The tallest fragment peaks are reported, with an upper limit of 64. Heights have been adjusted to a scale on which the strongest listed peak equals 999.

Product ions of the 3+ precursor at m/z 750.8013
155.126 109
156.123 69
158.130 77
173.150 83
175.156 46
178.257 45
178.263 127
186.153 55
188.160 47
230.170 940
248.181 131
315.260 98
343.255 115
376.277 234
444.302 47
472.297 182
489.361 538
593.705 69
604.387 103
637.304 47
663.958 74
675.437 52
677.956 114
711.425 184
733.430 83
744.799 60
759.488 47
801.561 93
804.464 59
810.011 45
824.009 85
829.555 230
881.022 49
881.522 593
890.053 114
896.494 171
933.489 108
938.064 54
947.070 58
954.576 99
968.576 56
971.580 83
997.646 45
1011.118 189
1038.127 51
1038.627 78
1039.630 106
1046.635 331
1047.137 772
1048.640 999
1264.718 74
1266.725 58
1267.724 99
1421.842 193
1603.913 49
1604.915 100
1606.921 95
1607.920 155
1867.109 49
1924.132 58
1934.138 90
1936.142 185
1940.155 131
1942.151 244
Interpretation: (+229.16)-LEK(+229.16)PAK(+229.16)YEDIK(+229.16)
Posterior probability: 99%
Modifications: a TMT 6/10/11-plex tag on the N-terminus, a TMT 6/10/11-plex tag on K3, a TMT 6/10/11-plex tag on K6 and a TMT 6/10/11-plex tag on K11
Elemental formula: C93[13C]16H180N18[15N]4O27
Bond coverage: 9 of 10
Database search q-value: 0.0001
Residues whose order the peaks leave open: P4-A5
Assignments: cleaved tag 230.170, b9^2+ 881.522, y2 489.361, y1 376.277, b3 829.555, y8 1421.842, y8^2+ 711.425, b2 472.297, y5 896.494, b1 343.255, y9^2+ 890.053, b6^2+ 677.956, internal PAK(+229.16)YED 933.489, y3 604.387, y10^2+ 954.576, a1 315.260, a3 801.561, b8^2+ 824.009, y4 733.430, y9^3+ 593.705, prec-18^3+ 744.799, b10^2+ 938.064, b7^2+ 759.488, a2 444.302, b5 997.646

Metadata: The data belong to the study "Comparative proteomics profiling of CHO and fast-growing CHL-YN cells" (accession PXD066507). Sample: Cricetulus griseus. Sample conditions: tmt channels: CHO-K1-IgG cells, CHL-YN-IgG cells, lung tissue (triplicates); fraction: 24. The digestion used trypsin. The measurements used Orbitrap Fusion Lumos as the mass spectrometer and HCD for fragmentation.